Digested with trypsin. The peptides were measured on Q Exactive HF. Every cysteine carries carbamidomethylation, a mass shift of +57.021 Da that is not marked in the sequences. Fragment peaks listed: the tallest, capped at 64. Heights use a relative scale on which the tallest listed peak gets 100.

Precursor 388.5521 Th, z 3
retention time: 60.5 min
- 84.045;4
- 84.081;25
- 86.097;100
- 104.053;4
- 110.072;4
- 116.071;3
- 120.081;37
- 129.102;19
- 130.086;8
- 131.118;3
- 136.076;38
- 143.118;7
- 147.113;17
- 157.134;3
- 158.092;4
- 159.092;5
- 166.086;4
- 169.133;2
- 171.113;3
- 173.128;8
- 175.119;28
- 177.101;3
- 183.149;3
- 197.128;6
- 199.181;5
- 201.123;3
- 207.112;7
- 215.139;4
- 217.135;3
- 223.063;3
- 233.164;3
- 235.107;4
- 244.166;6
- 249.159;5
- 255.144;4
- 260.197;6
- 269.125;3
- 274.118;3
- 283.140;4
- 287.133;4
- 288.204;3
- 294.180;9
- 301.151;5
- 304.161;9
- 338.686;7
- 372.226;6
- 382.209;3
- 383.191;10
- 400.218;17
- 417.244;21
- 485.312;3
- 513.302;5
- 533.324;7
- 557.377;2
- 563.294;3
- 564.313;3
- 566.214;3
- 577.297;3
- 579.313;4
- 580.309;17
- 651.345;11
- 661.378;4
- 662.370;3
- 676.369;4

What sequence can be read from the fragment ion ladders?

Neutral precursor mass: 1162.634 Da, from m/z 388.5521 at charge 3+.

We read the y series from the C-terminus, starting from water plus a proton (19.018):
y1 175.119: +156.101 = R
y2 304.161: +129.042 = E
y3 417.244: +113.083 = L/I
y4 580.309: +163.065 = Y
y5 651.345: +71.036 = A
Mass difference, last y ion to MH+: 512.30 = a stretch that the mass alone does not identify

b ladder from the N-terminus, baseline proton = 1.007:
b? 301.151: +300.144 = a stretch that the mass alone does not identify
b? 400.218: +99.067 = V
b? 513.302: +113.084 = L/I

What the steps support is <gap 300.144>VLAYLER; they leave the rest open. Any L could be I.

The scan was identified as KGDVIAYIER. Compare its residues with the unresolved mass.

300.144 Da is KGD, whose residues add up to 300.143.
Calculated mass 1162.635 Da; observed 1162.634 Da.

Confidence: 99%
Peaks accounted for: 175.119 = y1, 304.161 = y2, 417.244 = y3, 580.309 = y4, 651.345 = y5, 301.151 = b3, 400.218 = b4, 513.302 = b5, 158.092 = y1-NH3, 287.133 = y2-NH3, 283.140 = b3-H2O, 382.209 = b4-H2O, 383.191 = b4-NH3, 372.226 = a4, 207.112 = internal AY-CO, 235.107 = internal AY, 84.045 = Imm-E-H2O, 84.081 = Imm-K-NH3, 86.097 = Imm-L/I, 136.076 = Imm-Y